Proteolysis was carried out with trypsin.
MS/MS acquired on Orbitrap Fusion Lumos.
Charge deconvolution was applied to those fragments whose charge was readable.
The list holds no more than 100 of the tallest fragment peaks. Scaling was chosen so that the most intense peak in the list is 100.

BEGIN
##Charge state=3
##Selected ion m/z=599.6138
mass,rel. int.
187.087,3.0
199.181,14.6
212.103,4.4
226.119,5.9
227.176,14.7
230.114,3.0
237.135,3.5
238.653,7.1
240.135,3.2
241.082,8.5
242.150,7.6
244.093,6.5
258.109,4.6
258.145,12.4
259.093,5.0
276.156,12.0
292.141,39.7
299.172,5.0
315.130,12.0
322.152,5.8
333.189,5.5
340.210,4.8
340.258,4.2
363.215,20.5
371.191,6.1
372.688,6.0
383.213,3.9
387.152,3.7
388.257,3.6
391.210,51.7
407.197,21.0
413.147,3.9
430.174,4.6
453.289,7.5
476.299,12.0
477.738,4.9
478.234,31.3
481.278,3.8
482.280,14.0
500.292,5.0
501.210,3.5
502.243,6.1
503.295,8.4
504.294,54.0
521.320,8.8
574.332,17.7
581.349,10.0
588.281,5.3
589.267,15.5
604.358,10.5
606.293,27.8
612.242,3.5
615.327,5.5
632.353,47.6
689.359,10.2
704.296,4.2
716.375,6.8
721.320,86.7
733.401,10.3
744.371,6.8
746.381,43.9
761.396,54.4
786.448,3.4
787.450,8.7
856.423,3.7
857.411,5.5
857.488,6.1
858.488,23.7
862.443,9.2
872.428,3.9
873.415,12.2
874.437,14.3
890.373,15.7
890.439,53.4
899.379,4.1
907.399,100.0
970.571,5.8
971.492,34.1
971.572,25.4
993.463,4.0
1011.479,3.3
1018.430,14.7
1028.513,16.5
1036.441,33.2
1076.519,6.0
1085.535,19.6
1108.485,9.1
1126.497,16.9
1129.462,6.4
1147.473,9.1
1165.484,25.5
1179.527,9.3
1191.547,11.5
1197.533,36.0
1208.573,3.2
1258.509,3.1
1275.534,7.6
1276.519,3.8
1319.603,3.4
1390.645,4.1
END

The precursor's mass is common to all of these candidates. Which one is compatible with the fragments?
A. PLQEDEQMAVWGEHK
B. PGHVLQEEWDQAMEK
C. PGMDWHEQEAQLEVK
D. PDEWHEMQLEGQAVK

B

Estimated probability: 99%
Identified fragments:
ion	m/z
y2+	276.16
y3+	407.20
y4+	478.23
y5+	606.29
y6+	721.32
y7+	907.40
y8+	1036.44
y9+	1165.48
b3+	292.14
b4+	391.21
b5+	504.29
b6+	632.35
b7+	761.40
b8+	890.44
b9+	1076.52
b10+	1191.55
b11+	1319.60
b12+	1390.65
y2-H2O+	258.15
y5-H2O+	588.28
y5-NH3+	589.27
y6-NH3+	704.30
y7-NH3+	890.37
y8-H2O+	1018.43
y9-H2O+	1147.47
y10-H2O+	1275.53
y10-NH3+	1276.52
b6-NH3+	615.33
b7-NH3+	744.37
b7-NH3++	372.69
b8-H2O+	872.43
b8-NH3+	873.42
a4+	363.22
a5+	476.30
a6+	604.36
a7+	733.40
a8+	862.44
internal QE-CO	230.11
internal HV	237.14
internal EE-H2O	241.08
internal LQ	242.15
internal DQ	244.09
internal QE	258.11
internal EE	259.09
internal DQA	315.13
internal LQE	371.19
internal QEE	387.15
internal WDQ	430.17
internal WDQA	501.21